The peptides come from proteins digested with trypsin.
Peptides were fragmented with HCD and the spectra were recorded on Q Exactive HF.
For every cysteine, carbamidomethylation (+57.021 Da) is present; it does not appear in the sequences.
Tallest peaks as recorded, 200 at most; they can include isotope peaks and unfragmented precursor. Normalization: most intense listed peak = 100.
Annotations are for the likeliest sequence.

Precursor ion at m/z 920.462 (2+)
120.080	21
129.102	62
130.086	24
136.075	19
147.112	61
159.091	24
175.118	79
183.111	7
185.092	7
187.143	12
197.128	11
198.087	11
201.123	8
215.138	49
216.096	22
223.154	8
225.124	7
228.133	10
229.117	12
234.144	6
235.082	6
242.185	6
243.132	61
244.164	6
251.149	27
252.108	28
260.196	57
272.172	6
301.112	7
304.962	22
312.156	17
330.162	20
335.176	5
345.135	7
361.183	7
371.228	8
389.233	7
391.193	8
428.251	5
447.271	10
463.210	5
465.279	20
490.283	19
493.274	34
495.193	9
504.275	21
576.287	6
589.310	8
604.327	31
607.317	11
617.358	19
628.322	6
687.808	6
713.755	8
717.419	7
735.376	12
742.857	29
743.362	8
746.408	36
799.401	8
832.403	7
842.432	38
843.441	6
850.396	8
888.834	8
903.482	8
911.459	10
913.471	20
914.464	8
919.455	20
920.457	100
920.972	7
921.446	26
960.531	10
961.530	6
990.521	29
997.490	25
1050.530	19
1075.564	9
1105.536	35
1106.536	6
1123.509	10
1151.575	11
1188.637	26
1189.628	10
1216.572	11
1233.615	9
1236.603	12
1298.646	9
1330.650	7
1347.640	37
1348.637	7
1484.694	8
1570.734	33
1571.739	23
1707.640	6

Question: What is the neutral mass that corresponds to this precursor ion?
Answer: It is 1838.909 Da, since (m/z − 1.00728) × 2 gives that value.

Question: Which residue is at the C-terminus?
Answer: It is lysine (K).

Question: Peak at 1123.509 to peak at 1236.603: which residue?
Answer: They sit 113.094 apart, and that matches leucine or isoleucine (L/I) (residue mass 113.084).

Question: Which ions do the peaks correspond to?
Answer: y1 at 147.112, y2 at 260.196, y3 at 389.233, y4 at 490.283, y5 at 604.327, y6 at 717.419, y7 at 903.482, y8 at 990.521, y9 at 1105.536, y10 at 1233.615, y11 at 1347.640, y12 at 1484.694, y12 2+ at 742.857, y13 2+ at 799.401, b2 at 243.132, b4 at 493.274, b5 at 607.317, b6 at 735.376, b7 at 850.396, b9 at 1123.509, b10 at 1236.603, y1-H2O at 129.102, y1-NH3 at 130.086, y2-H2O at 242.185, y3-H2O at 371.228, y10-NH3 at 1216.572, b2-H2O at 225.124, b5-H2O at 589.310, b7-H2O at 832.403, a2 at 215.138, a4 at 465.279, p-H2O 2+ at 911.459, p 2+ at 920.457, internal-NT-H2O at 198.087, internal-NT at 216.096, internal-LH-CO at 223.154, internal-LN at 228.133, internal-LH at 251.149, internal-HN at 252.108, internal-HNQN(+0.98) at 495.193, Imm-W at 159.091, y12 2+ isotope at 743.362, y9 isotope at 1106.536, y11 isotope at 1348.637

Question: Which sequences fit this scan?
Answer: ELLHNQN(+0.98)SWLNTELK
Confidence in the match: 99%
Lower-ranked matches: none

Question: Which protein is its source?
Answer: Nucleoprotein TPR (Tpr, F6ZDS4), residues 262 to 276.

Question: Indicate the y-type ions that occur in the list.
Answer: y1, y2, y3, y4, y5, y6, y7, y8, y9, y10, y11, y12 and y13.

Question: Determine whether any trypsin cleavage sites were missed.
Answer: Missed cleavages: none.

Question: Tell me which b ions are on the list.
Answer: b2, b4, b5, b6, b7, b9 and b10.